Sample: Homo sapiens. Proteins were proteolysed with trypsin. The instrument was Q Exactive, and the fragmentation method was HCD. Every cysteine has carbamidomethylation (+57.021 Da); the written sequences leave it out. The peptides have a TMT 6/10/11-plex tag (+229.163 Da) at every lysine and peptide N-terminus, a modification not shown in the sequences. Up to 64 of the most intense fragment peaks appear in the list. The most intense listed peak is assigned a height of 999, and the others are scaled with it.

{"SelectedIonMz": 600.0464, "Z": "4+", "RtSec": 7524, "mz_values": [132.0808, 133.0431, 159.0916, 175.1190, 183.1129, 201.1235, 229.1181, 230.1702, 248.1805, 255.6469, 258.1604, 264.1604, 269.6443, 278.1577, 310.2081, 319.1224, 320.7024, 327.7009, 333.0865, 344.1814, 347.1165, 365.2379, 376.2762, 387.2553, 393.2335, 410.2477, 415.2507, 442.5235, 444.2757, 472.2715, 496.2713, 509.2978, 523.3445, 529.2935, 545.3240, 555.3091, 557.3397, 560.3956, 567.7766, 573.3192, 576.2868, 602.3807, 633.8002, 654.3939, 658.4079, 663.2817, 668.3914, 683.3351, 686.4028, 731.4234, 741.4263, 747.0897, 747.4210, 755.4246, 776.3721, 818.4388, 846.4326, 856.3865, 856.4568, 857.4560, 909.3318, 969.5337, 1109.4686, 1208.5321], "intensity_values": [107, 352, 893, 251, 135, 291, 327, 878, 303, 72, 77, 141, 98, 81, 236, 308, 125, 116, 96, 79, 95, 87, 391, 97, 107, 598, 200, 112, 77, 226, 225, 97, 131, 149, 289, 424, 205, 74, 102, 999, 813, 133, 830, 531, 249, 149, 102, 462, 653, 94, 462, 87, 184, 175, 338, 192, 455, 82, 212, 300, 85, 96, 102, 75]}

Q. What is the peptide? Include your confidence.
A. GQGTICWVDCGDAESRK [very high, 99%]

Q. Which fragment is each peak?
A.
133.0431  imm C(cam)
159.0916  imm W
230.1702  tag ion
310.2081  y3++
319.1224  internal CW-CO
333.0865  internal DCG
347.1165  internal CW
376.2762  y1
387.2553  a2
410.2477  y5++
415.2507  b2
444.2757  a3
472.2715  b3
496.2713  y7++
545.3240  a4
555.3091  b4-H2O
567.7766  y8-NH3++
573.3192  b4
576.2868  y8++
602.3807  y3-NH3
633.8002  y9++
658.4079  a5
668.3914  b5-H2O
683.3351  y10++
686.4028  b5
731.4234  y4-NH3
776.3721  y11++
818.4388  a6
846.4326  b6
856.3865  y12++

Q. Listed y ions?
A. y1, y3, y5, y7, y8, y9, y10, y11 and y12.

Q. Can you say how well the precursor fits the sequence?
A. Since the calculated m/z is 600.0477, the error works out to -2.2 ppm.

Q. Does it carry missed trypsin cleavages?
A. Yes, 1; the enzyme did not cut after R16.

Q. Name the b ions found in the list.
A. b2, b3, b4, b5 and b6.